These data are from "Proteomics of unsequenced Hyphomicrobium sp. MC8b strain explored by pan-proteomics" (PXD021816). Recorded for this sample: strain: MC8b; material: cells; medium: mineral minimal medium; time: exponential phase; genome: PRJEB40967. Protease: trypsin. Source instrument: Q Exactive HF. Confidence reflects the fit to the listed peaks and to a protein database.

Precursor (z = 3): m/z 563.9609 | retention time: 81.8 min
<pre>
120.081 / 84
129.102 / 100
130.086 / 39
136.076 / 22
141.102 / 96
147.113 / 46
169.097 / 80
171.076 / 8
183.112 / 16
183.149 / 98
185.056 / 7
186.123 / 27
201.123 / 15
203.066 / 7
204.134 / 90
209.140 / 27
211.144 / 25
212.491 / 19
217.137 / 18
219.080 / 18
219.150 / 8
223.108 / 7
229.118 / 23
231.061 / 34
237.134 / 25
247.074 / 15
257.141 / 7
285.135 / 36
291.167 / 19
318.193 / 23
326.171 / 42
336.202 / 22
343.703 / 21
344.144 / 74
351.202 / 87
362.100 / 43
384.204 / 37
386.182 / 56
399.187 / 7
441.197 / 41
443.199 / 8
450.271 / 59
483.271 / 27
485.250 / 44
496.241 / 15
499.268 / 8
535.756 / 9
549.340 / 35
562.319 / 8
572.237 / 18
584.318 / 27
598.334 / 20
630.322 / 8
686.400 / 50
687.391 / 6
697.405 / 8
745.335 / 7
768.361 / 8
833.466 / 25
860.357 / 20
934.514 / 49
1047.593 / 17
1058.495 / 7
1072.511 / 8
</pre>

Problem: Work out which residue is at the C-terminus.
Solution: Lysine, symbol K.

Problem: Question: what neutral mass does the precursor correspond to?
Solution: 1688.861 Da = 3 × (m/z − 1.00728).

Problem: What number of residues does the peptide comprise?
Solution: 15 amino acid residues.

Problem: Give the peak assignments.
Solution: 129.102 is y1-H2O, 141.102 is a2, 204.134 is y2, 351.202 is y3, 120.081 is immonium F, 169.097 is b2, 344.144 is internal-LDD, 450.271 is y4, 386.182 is internal-TFH, 686.400 is y6, 934.514 is y8, 147.113 is y1, 485.250 is internal-TFHV, 362.100 is internal-DDM, 326.171 is internal-PLD, 441.197 is internal-PLDD, 130.086 is y1-NH3, 384.204 is internal-FHV, 549.340 is y5, 483.271 is internal-FHVV, 186.123 is y2-H2O, 833.466 is y7, 336.202 is internal-HVV, 343.703 is y6++, 572.237 is internal-PLDDM, 1047.593 is y9, 499.268 is internal-LTFH

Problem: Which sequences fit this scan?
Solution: APLDDMLTFHVVFGK
Certainty: high, 99%

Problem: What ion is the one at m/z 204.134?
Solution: At m/z 204.134: y2, corresponding to the last 2 residues (GK), charge 1+.